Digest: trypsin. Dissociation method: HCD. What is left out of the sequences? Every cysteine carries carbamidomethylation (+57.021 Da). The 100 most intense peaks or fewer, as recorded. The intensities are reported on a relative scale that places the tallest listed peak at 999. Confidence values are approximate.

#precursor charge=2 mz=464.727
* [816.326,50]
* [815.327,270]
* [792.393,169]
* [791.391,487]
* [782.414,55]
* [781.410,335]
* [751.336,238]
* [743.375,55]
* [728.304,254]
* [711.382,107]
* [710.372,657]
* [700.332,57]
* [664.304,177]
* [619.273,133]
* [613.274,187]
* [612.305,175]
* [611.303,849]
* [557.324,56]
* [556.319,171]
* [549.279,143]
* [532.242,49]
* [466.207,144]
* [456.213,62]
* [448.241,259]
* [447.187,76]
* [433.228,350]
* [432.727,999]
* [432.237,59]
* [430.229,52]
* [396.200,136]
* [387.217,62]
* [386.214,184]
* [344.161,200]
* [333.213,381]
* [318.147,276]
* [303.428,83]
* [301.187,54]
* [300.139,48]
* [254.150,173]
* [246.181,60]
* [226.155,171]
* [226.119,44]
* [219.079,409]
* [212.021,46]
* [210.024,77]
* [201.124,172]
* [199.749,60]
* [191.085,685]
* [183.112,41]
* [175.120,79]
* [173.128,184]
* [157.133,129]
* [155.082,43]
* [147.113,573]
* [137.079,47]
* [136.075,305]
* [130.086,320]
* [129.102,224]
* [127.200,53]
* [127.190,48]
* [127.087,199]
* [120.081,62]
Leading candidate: M[+15.9949]AVYDSVK - 99%
PTMs: oxidation on M1 | Monoisotopic mass: 927.4372 Da | Matched intensity: 62% | Observed mass: 927.439 Da | Peptide ends: one end was not made by the enzyme | Order taken from the database: none
Annotation:
432.727,parent-CH4SO++
611.303,y5
191.085,a2
710.372,y6
147.113,y1
219.079,b2
333.213,y3
433.228,parent-CH4SO++ M+1
781.410,y7
130.086,y1-NH3
136.075,Y immonium
318.147,b3
448.241,y4
129.102,y1-H2O
612.305,y5 M+1
254.150,b3-CH4SO
619.273,b6-CH4SO
711.382,y6 M+1
456.213,parent-NH3++
246.181,y2
782.414,y7 M+1
430.229,y4-H2O
532.242,b5-CH4SO
300.139,b3-H2O
137.079,Y immonium M+1
155.082,b2-CH4SO